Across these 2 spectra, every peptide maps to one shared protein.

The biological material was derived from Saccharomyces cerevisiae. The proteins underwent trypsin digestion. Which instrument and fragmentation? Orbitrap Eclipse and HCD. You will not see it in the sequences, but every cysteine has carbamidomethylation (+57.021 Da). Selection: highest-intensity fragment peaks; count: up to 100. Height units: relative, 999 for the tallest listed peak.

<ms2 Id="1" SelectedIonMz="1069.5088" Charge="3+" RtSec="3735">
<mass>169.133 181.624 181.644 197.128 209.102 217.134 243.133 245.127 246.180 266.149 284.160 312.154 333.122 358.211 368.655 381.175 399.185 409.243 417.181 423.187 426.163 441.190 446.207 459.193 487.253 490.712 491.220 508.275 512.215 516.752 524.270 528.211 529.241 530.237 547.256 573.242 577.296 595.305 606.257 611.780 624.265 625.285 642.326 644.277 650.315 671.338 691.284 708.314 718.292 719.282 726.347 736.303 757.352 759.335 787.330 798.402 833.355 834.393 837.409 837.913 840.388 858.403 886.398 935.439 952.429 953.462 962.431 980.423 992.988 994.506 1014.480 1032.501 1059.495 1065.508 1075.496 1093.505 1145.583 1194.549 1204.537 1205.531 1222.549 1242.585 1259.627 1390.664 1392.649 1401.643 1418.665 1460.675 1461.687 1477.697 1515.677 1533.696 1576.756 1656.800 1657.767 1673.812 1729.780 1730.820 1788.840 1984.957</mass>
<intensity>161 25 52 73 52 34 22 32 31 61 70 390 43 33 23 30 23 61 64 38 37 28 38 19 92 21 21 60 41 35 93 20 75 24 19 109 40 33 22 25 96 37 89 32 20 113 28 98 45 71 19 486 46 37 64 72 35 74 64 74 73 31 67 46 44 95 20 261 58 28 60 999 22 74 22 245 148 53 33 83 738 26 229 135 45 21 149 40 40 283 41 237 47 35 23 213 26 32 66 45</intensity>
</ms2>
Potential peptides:
* HASYNYPFLEPVDPVSMNLPTYFDYVK (very high)
Explained peaks: y(2) = 246.18, y(3) = 409.24, y(4) = 524.27, y(5) = 671.34, y(6) = 834.39, y(7) = 935.44, y(8) = 1032.50, y(8)++ = 516.75, y(9) = 1145.58, y(10) = 1259.63, y(11) = 1390.66, y(12) = 1477.70, y(13) = 1576.76, y(14) = 1673.81, y(14)++ = 837.41, y(15) = 1788.84, y(17) = 1984.96, y(17)++ = 992.99, b(2) = 209.10, b(4) = 459.19, b(5) = 573.24, b(6) = 736.30, b(6)++ = 368.66, b(7) = 833.36, b(7)++ = 417.18, b(8) = 980.42, b(8)++ = 490.71, b(9) = 1093.51, b(9)++ = 547.26, b(10) = 1222.55, b(10)++ = 611.78, b(12) = 1418.67, b(13) = 1533.70, y(8)-H2O = 1014.48, y(12)-NH3 = 1460.68, y(14)-NH3 = 1656.80, b(4)-H2O = 441.19, b(6)-H2O = 718.29, b(6)-NH3 = 719.28, b(9)-H2O = 1075.50, b(10)-H2O = 1204.54, b(10)-NH3 = 1205.53, b(12)-NH3 = 1401.64, b(13)-H2O = 1515.68, a(8) = 952.43, a(9) = 1065.51, a(10) = 1194.55, internal PV-CO = 169.13, internal PV = 197.13, internal PF-CO = 217.13, internal LE = 243.13, internal PF = 245.13, internal PVS-H2O = 266.15, internal PVS = 284.16, internal PVD = 312.15, internal SMN = 333.12, internal PFL = 358.21, internal DPVS = 399.19, internal YFD = 426.16, internal SMNL = 446.21, internal PFLE = 487.25, internal PVDPV = 508.28, internal PVSMN = 529.24, internal PVDPVS = 595.31, internal PTYFD = 624.27, internal PVSMNL = 642.33, internal PTYFDY = 787.33, y(14)++ isotope = 837.91, y(12)-NH3 isotope = 1461.69

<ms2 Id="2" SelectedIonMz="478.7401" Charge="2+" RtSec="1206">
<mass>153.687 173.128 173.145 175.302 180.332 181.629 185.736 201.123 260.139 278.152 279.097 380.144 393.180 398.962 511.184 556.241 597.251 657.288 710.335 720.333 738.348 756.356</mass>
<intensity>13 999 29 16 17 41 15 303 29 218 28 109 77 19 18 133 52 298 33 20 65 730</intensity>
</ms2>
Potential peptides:
* TVVTYDMK (very high)
Explained peaks: y(2) = 278.15, y(3) = 393.18, y(4) = 556.24, y(5) = 657.29, y(6) = 756.36, b(2) = 201.12, y(2)-H2O = 260.14, y(6)-H2O = 738.35, a(2) = 173.13, internal YD = 279.10, internal TYD = 380.14, internal TYDM = 511.18

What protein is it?
Bromodomain-containing factor 1 (BDF1, P35817).

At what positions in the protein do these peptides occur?
HASYNYPFLEPVDPVSMNLPTYFDYVK (333-359), TVVTYDMK (526-533).

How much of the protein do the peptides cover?
Residues covered: 35; residues in the protein: 686; coverage: 5%.